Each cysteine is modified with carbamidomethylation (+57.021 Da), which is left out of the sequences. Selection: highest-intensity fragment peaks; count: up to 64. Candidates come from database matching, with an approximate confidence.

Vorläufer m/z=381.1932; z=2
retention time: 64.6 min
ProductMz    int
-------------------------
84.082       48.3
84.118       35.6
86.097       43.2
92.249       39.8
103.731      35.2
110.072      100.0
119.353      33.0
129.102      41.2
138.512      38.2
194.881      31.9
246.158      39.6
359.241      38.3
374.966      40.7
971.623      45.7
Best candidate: EADSLAR [0.90]
Modifications: none
Formula: C30H52N10O13
Precursor error: +0.4 ppm
Cleavages seen: 2 of 6
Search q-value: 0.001
Protein's organism: Helicobacter pylori
Measured neutral mass: 760.372 Da
Residues whose order the peaks leave open: E1-S4, A6-R7
Fragment assignments: 86.097: imm L/I, 246.158: y2+, 359.241: y3+

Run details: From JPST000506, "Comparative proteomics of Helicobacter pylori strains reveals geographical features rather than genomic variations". Conditions of this sample: organism: Helicobacter pylori. The digestion used trypsin.